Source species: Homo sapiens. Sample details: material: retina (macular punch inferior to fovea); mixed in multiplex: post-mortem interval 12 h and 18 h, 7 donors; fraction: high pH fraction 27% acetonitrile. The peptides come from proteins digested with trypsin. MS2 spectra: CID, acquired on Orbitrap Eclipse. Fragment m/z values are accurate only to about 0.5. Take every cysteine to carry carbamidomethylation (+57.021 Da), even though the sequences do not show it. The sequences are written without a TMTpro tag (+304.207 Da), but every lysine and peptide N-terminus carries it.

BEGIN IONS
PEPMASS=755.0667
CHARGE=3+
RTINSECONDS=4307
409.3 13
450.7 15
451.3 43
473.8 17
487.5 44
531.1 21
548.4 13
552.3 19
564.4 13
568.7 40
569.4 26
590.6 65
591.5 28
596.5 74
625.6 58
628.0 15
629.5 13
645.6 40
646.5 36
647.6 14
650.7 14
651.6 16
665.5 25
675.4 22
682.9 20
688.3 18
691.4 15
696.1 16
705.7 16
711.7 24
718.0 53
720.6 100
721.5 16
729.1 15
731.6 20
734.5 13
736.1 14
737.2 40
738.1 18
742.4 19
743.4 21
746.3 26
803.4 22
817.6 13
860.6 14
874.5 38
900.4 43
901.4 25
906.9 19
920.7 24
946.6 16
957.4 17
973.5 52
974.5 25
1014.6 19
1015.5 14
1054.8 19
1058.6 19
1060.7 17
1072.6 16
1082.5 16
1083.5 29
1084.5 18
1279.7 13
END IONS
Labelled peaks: y8++ = 487.5 | b9++ = 596.5 | b4 = 675.4 | y5 = 688.3 | y6 = 803.4 | b6 = 817.6 | y7 = 874.5 | b7 = 946.6 | y8 = 973.5 | y8 M+1 = 974.5 | b8 = 1060.7 | y9 = 1072.6
Proposed peptides:
1) LSGIAAENMVVADVYNHR	firm
Modifications: only the fixed ones; Formula: C92[13C]7H160N26[15N]2O30S; Precursor mass error: +1.4 ppm; Share of listed intensity explained: 22%; Backbone bonds with an ion: 9 of 17; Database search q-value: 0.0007; Source protein: Ubiquitin carboxyl-terminal hydrolase 4 (USP4, Q13107); Location: 525-542; Measured neutral mass: 2262.178 Da